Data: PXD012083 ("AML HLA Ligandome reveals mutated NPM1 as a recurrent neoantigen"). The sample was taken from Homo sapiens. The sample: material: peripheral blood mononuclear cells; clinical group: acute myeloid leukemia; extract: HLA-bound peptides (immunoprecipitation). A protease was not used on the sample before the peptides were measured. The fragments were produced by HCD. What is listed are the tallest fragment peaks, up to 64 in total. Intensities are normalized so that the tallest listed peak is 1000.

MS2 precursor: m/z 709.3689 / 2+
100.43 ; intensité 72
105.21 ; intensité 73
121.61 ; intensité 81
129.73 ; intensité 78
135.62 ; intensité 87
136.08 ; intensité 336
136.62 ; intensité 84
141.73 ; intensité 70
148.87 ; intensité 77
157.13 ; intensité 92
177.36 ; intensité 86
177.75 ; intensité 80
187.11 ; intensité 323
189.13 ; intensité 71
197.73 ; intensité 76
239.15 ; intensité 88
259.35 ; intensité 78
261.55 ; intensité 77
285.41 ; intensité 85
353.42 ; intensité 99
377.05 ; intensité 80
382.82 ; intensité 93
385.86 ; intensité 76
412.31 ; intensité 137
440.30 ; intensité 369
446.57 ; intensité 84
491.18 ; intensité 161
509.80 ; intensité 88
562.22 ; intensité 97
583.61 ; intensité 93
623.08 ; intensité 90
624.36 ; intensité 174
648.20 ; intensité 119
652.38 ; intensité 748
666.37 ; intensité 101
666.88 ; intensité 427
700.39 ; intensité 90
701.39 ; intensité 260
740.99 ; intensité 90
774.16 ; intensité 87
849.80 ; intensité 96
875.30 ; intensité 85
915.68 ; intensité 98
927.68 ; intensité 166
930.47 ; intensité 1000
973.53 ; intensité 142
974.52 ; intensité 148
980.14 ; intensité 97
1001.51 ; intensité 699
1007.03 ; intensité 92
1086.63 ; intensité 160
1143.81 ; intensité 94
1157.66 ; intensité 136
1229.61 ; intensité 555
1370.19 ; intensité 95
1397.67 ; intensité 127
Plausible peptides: {"VRLAPDYDALDVA": "probable"}
Modifications: none | Calculated monoisotopic mass: 1416.7249 Da | Share of listed intensity explained: 44% | Bond coverage: 5 of 12 | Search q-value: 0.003 | Species: Homo sapiens | Measured neutral mass: 1416.723 Da | Stretches of unproven order: V1-A4, P5-D6, Y7-D8, L10-D11, V12-A13
Assignments: {"189.13": "y2", "440.30": "b4", "652.38": "b6", "930.47": "b8", "1001.51": "b9", "1229.61": "b11", "239.15": "b2-NH3", "491.18": "internal PDYD", "562.22": "internal PDYDA", "136.08": "imm Y"}